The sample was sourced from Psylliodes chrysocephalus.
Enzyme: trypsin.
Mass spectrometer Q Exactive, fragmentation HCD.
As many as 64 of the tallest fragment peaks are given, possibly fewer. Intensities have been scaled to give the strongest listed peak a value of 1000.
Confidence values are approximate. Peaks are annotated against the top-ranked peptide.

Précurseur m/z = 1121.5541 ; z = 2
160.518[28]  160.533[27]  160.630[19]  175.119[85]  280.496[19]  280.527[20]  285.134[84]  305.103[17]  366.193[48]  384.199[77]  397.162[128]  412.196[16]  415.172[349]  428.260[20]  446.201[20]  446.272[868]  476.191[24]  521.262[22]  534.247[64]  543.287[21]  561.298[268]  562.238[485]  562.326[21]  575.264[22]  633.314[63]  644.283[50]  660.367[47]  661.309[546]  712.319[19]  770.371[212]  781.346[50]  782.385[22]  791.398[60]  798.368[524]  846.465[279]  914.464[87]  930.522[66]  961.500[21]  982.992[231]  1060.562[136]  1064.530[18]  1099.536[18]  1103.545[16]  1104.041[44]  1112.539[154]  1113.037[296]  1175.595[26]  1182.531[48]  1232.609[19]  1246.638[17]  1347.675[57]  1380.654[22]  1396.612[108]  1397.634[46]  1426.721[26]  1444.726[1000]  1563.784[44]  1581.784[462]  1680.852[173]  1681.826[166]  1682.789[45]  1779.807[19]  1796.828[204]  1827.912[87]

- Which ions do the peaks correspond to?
  y1 +R (175.119), y4 +GTI (446.272), y5 +N[Deamidated] (561.298), y6 +V (660.367), y8 +SV (846.465), y9 +D (961.500), y10 +V (1060.562), y11 +D (1175.595), y13 +TA (1347.675), y14 +P (1444.726), y15 +H (1581.784), y15^2 (791.398), y16 +V (1680.852), y17 +F (1827.912), y17^2 (914.464), y18^2 +H (982.992), y19^2 +Y (1064.530), b3 +NYH (415.172), b4 +F (562.238), b5 +V (661.309), b6 +H (798.368), b10 (1182.531), b16 (1796.828), y4-H2O (428.260), y5-H2O (543.287), y14-H2O (1426.721), y15-H2O (1563.784), y15-H2O^2 (782.385), b3-H2O (397.162), b5-NH3 (644.283), b6-NH3 (781.346), b16-NH3 (1779.807), a4 (534.247), a5 (633.314), a6 (770.371), prec-H2O^2 (1112.539), prec-NH3^2 (1113.037), internal-HF (285.134), internal-HFVH (521.262)

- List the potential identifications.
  {"NYHFVHPTADVDSVVN[Deamidated]GTIR": "almost certain, 99%"}